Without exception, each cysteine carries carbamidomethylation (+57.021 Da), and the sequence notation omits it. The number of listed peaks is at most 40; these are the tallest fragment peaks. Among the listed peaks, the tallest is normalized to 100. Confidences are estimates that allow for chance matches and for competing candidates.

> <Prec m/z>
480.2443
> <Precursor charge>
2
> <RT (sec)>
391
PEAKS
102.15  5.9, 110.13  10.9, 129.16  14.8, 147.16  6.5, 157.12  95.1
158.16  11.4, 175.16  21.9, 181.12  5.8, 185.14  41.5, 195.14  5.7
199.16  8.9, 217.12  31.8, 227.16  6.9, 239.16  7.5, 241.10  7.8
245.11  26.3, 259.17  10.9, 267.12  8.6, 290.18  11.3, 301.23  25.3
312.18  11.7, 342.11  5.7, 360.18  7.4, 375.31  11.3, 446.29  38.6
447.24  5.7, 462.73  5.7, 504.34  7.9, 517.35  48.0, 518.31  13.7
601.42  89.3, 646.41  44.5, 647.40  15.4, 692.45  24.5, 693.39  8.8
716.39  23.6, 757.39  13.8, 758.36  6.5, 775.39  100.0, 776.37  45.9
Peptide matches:
- AIEEAGVDR | 99%
Modified residues: none
Formula: C39H66N12O16
Theoretical neutral mass: 958.4720 Da
Source protein: Pyruvate carboxyltransferase (Nmar_1293, A9A1L0)
Species: Nitrosopumilus maritimus
Neutral mass: 958.474 Da
Order not shown by the fragments: A1-I2, G6-V7
Peak assignments: 157.12 = a2 | 175.16 = y1 | 185.14 = b2 | 259.17 = y5^2 | 290.18 = y2 | 446.29 = y4 | 447.24 = y4+i | 517.35 = y5 | 518.31 = y5+i | 646.41 = y6 | 647.40 = y6+i | 757.39 = y7-18 or a8 | 775.39 = y7 | 776.37 = y7+i

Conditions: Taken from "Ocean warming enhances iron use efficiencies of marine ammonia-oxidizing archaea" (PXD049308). The sample was sourced from Nitrosopumilus maritimus SCM1. The sample: strain: SCM1; material: whole cells; medium: trace metal clean medium with 1 mM ammonia. Digestion protease: trypsin. The mass spectrometer used for acquisition was Orbitrap Fusion. Fragment m/z values are accurate only to about 0.5.